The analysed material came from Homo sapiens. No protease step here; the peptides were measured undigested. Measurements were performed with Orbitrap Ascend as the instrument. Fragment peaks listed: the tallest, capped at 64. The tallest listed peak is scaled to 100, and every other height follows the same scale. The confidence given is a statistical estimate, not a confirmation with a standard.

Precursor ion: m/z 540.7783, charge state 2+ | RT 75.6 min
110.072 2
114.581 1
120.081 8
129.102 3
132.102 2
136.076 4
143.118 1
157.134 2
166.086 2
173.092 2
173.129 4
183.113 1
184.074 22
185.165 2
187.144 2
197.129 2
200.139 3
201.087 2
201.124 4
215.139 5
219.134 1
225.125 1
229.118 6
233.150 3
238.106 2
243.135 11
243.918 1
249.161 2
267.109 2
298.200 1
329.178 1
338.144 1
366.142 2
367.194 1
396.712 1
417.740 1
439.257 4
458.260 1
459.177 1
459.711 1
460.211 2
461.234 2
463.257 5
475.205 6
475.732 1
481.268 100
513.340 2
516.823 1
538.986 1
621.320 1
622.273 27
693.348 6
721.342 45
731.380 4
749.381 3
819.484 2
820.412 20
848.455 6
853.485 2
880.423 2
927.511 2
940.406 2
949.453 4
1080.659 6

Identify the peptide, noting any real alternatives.
HEAHFVVEL (0.99)

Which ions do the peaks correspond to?
y1 (132.102), b2 (267.109), b3 (338.144), b4 (475.205), b4²⁺ (238.106), b5 (622.273), b6 (721.342), b7 (820.412), b8 (949.453), y2-H2O (243.135), a6 (693.348), imm H (110.072), imm F (120.081)

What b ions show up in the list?
b2, b3, b4, b5, b6, b7 and b8.